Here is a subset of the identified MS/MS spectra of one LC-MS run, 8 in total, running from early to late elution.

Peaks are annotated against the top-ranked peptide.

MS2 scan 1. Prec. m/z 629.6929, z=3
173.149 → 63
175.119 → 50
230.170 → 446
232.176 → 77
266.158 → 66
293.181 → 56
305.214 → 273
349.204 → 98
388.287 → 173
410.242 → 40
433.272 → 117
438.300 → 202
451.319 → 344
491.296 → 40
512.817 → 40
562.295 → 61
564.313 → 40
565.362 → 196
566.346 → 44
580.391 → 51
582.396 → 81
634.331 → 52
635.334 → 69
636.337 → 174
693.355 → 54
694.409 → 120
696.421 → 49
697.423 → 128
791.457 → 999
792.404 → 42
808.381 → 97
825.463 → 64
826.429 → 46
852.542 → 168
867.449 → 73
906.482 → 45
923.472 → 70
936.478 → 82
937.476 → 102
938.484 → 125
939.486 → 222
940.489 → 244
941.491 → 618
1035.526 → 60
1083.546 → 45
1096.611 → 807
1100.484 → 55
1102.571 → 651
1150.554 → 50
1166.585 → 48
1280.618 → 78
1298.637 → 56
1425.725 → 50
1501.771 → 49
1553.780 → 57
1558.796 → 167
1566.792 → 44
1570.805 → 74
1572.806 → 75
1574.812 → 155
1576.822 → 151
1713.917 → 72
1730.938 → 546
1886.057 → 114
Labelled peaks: 451.32 is y1, 565.36 is y2, 694.41 is y3, 791.46 is y4, 906.48 is y5, 1035.53 is y6, 1150.55 is y7, 852.54 is b2, 491.30 is b3^2, 1096.61 is b4, 305.21 is cleaved tag
Proposed sequence: [+304.2071]-K[+304.2071]DEDPENK[+304.2071]
Match probability: 0.99
Calculated mass: 1886.0567 Da
Share of listed intensity explained: 32%

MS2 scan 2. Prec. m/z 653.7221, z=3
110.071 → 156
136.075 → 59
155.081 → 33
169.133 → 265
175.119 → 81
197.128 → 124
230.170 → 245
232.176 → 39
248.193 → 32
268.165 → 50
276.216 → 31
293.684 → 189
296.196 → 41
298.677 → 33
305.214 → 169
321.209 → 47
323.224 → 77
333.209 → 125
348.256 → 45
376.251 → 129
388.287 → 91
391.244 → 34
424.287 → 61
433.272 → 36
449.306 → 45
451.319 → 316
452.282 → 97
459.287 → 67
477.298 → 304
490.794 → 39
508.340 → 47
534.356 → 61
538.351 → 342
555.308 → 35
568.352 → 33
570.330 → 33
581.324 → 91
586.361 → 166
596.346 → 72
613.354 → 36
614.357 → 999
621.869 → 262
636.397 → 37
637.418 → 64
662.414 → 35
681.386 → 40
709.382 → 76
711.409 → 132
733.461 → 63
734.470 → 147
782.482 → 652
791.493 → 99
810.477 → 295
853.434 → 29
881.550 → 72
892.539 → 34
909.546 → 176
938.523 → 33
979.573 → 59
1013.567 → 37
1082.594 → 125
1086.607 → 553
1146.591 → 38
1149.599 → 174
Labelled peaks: 451.32 is y1, 538.35 is y2, 637.42 is y3, 734.47 is y4, 791.49 is y5, 892.54 is y6, 979.57 is y7, 376.25 is b1, 477.30 is b2, 614.36 is b3, 711.41 is b4, 810.48 is b5, 909.55 is b6, 490.79 is b7^2, 459.29 is b2-H2O, 596.35 is b3-H2O, 298.68 is b3-H2O^2, 348.26 is a1, 449.31 is a2, 586.36 is a3, 782.48 is a5, 881.55 is a6, 155.08 is int. GP, 169.13 is int. PV-CO, 197.13 is int. PV, 296.20 is int. PVV, 110.07 is H immonium, 305.21 is cleaved tag
Proposed sequence: [+304.2071]-ATHPVVASTGPVSK[+304.2071]
Match probability: 0.99
Calculated mass: 1958.1446 Da
Share of listed intensity explained: 62%

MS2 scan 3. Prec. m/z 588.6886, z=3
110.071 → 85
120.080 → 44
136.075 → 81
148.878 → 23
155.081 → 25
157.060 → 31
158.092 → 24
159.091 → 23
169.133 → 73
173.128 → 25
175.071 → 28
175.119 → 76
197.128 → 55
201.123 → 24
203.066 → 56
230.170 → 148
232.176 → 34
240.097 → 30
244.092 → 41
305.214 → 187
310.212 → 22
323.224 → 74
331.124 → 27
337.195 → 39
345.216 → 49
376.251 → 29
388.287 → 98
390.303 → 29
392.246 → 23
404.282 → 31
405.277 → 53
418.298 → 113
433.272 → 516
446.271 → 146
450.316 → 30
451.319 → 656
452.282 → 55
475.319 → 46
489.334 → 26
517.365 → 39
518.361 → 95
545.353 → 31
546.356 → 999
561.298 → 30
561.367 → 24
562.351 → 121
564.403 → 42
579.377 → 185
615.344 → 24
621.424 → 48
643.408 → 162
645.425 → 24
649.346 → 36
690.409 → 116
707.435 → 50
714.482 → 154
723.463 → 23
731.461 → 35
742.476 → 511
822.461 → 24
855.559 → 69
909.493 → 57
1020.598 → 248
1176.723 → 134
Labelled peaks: 451.32 is y1, 579.38 is y2, 707.44 is y3, 822.46 is y4, 909.49 is y5, 433.27 is b1, 546.36 is b2, 643.41 is b3, 742.48 is b4, 855.56 is b5, 561.37 is y2-H2O, 562.35 is y2-NH3, 690.41 is y3-NH3, 405.28 is a1, 518.36 is a2, 714.48 is a4, 169.13 is int. PV-CO, 173.13 is int. LS-CO, 175.07 is int. SD-CO, 197.13 is int. PV, 201.12 is int. LS, 203.07 is int. SD, 244.09 is int. DQ, 310.21 is int. LPV, 331.12 is int. SDQ, 305.21 is cleaved tag
Proposed sequence: [+304.2071]-QLPVLSDQQK[+304.2071]
Match probability: 0.99
Calculated mass: 1763.0438 Da
Share of listed intensity explained: 67%

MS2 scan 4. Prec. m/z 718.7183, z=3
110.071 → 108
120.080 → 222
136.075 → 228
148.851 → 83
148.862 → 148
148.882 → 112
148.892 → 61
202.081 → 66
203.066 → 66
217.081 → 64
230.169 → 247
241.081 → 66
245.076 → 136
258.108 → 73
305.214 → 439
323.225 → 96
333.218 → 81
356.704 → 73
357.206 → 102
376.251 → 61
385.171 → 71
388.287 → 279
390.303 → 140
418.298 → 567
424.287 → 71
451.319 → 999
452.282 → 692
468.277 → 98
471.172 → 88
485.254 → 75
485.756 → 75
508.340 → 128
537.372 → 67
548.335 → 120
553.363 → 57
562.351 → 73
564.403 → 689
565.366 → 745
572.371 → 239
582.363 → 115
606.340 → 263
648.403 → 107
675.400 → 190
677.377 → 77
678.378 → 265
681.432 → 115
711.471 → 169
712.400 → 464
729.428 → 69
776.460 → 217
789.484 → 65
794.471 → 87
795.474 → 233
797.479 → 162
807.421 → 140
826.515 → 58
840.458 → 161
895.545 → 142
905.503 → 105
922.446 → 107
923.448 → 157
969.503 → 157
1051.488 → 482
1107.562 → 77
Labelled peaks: 451.32 is y1, 564.40 is y2, 711.47 is y3, 418.30 is b1, 565.37 is b2, 712.40 is b3, 840.46 is b4, 969.50 is b5, 648.40 is b3-CH4SO, 776.46 is b4-CH4SO, 905.50 is b5-CH4SO, 1107.56 is b7-CH4SO, 390.30 is a1, 537.37 is a2, 120.08 is F immonium, 305.21 is cleaved tag
Proposed sequence: [+304.2071]-IFM[+15.9949]QESDASNFLK[+304.2071]
Match probability: 0.99
Calculated mass: 2153.1324 Da
Share of listed intensity explained: 44%

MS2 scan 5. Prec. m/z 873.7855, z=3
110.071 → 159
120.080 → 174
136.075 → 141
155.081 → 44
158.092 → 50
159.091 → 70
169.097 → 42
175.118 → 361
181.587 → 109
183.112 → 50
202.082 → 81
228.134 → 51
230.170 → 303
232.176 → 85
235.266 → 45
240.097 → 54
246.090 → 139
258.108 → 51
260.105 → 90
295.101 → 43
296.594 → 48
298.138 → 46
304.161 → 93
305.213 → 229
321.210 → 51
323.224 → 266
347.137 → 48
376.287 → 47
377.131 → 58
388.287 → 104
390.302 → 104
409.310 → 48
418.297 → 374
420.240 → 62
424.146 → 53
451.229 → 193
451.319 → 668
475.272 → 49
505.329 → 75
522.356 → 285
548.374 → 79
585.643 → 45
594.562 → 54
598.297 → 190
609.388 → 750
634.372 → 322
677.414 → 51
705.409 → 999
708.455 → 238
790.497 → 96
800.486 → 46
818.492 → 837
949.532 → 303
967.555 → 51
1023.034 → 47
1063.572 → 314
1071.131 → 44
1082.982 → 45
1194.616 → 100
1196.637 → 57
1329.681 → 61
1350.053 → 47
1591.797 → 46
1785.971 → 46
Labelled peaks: 451.32 is y1, 522.36 is y2, 609.39 is y3, 708.46 is y4, 967.56 is y6, 418.30 is b1, 505.33 is b2, 634.37 is b3, 705.41 is b4, 818.49 is b5, 949.53 is b6, 1063.57 is b7, 1194.62 is b8, 475.27 is y6-H2O^2, 800.49 is b5-H2O, 390.30 is a1, 677.41 is a4, 790.50 is a5, 202.08 is int. NS, 228.13 is int. QV, 240.10 is int. QE-H2O, 246.09 is int. MN, 258.11 is int. QE, 260.11 is int. MQ, 347.14 is int. SMQ, 377.13 is int. MNM, 305.21 is cleaved tag
Proposed sequence: [+304.2071]-ISEAIMNMQENSMQVSAK[+304.2071]
Match probability: 0.99
Calculated mass: 2618.3363 Da
Share of listed intensity explained: 65%

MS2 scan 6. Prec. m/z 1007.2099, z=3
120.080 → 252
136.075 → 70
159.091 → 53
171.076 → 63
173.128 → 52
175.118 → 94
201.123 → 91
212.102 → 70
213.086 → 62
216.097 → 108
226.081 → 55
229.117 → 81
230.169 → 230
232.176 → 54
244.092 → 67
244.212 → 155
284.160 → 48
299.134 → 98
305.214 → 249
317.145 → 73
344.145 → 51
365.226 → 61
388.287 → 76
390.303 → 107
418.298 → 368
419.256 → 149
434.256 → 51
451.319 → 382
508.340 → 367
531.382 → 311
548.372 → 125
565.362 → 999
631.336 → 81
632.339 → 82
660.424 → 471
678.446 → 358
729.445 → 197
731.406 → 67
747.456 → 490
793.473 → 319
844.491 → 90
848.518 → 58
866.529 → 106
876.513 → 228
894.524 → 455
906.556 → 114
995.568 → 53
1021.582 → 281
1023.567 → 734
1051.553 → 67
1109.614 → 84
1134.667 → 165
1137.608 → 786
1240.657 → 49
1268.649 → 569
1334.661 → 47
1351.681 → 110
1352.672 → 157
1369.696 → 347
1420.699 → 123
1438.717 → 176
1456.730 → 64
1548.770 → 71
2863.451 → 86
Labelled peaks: 451.32 is y1, 508.34 is y2, 565.36 is y3, 678.45 is y4, 793.47 is y5, 906.56 is y6, 1021.58 is y7, 1134.67 is y8, 418.30 is b1, 531.38 is b2, 660.42 is b3, 747.46 is b4, 894.52 is b5, 1023.57 is b6, 1137.61 is b7, 1268.65 is b8, 1369.70 is b9, 1456.73 is b10, 729.45 is b4-H2O, 876.51 is b5-H2O, 1351.68 is b9-H2O, 1352.67 is b9-NH3, 1438.72 is b10-H2O, 390.30 is a1, 866.53 is a5, 995.57 is a6, 1109.61 is a7, 1240.66 is a8, 173.13 is int. SL-CO, 201.12 is int. SL, 216.10 is int. SQ, 226.08 is int. EN-H2O, 229.12 is int. ID, 244.09 is int. EN, 299.13 is int. TSQ-H2O, 317.15 is int. TSQ, 344.15 is int. DLD, 120.08 is F immonium, 305.21 is cleaved tag
Proposed sequence: [+304.2071]-LLESFENMTSQTSLIDLDIGGK[+304.2071]
Match probability: 0.99
Calculated mass: 3018.6080 Da
Share of listed intensity explained: 82%

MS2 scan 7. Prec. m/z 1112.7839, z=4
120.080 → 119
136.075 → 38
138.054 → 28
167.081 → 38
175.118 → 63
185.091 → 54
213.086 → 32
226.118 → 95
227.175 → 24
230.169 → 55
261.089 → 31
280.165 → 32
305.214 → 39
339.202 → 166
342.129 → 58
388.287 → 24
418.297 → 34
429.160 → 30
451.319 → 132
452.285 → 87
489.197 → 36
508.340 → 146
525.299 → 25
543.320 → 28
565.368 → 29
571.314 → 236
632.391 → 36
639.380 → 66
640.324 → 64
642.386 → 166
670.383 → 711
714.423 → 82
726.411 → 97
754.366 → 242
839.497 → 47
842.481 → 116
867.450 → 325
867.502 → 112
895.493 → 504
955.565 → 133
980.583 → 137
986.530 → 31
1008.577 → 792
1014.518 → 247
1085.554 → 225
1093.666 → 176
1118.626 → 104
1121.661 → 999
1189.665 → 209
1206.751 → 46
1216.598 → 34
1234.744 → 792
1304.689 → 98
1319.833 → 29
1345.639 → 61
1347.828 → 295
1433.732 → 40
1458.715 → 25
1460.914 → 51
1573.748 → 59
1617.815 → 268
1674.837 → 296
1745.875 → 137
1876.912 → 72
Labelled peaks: 451.32 is y1, 508.34 is y2, 639.38 is y3, 726.41 is y4, 839.50 is y5, 986.53 is y6, 525.30 is b2, 640.32 is b3, 754.37 is b4, 867.45 is b5, 1014.52 is b6, 1085.55 is b7, 1216.60 is b8, 1345.64 is b9, 1458.72 is b10, 1573.75 is b11, 342.13 is int. PDE, 489.20 is int. MEID, 120.08 is F immonium, 136.08 is Y immonium, 305.21 is cleaved tag
Proposed sequence: [+304.2071]-GYDNLFAMEIDPSLGVAELPDEFFEEDNM[+15.9949]LSMGK[+304.2071]
Match probability: 0.90
Calculated mass: 4447.1083 Da
Share of listed intensity explained: 22%

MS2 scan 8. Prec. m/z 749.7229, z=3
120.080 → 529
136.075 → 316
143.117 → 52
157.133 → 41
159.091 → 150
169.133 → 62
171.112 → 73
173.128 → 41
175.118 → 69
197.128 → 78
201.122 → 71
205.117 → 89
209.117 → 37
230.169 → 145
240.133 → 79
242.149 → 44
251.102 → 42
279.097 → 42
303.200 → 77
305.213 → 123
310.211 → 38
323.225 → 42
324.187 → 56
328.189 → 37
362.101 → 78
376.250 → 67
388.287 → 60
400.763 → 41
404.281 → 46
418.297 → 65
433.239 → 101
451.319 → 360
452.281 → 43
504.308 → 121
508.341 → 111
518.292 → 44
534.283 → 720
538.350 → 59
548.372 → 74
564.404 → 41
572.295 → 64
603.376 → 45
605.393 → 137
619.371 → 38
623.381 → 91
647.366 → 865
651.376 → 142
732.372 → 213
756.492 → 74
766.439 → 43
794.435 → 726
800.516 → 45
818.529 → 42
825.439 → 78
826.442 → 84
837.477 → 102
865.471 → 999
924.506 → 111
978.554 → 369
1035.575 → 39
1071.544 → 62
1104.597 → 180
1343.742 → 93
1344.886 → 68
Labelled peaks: 205.12 is y2, 534.28 is b2, 647.37 is b3, 794.44 is b4, 865.47 is b5, 978.55 is b6, 1035.58 is b7, 1104.60 is b8-H2O, 619.37 is a3, 766.44 is a4, 837.48 is a5, 143.12 is int. IG-CO, 171.11 is int. IG, 173.13 is int. SL-CO, 201.12 is int. SL, 242.15 is int. AIG, 251.10 is int. DY-CO, 279.10 is int. DY, 362.10 is int. MDD, 120.08 is F immonium, 136.08 is Y immonium, 305.21 is cleaved tag
Proposed sequence: [+304.2071]-NDIFAIGSLMDDYLGLVS
Match probability: 0.90
Calculated mass: 2246.1465 Da
Share of listed intensity explained: 62%

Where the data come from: Sampled organism(s): Mus musculus. Sample conditions: material: chondrocytes; extract: total protein (unenriched); fraction: 10. Enzyme: trypsin. Instrument | Orbitrap Fusion Lumos.